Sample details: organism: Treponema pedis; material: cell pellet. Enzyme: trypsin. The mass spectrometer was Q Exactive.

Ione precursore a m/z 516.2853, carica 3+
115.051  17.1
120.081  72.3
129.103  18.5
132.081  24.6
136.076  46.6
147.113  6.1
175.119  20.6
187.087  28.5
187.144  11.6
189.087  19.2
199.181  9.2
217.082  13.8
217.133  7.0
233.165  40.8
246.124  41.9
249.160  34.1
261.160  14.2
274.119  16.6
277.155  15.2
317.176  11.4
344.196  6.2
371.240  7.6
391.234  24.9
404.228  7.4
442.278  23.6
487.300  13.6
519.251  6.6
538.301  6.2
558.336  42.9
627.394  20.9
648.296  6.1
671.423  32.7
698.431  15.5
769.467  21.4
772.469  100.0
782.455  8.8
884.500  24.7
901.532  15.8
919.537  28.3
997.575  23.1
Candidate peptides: {"SWYLIDAAGKPLGR": "very high, 99%"}
Mods: none
Theoretical neutral mass: 1545.8304 Da
Mass error: +2.4 ppm
Explained intensity: 28%
Backbone bonds with an ion: 8 of 13
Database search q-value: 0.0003
Protein: Large ribosomal subunit protein uL13 (rplM, S6A7W0)
Neutral mass: 1545.834 Da
Peak identities:
136.076 imm. Y
175.119 y_1
246.124 a_2
274.119 b_2
442.278 y_4
627.394 y_6
698.431 y_7
769.467 y_8
884.500 y_9
997.575 y_10
Looks chimeric with: IFTLAQALR, charge 2, m/z 516.82; its peaks: b_2 261.160, y_4 487.300, y_5 558.336, y_6 671.423, y_7 772.469, y_8 919.537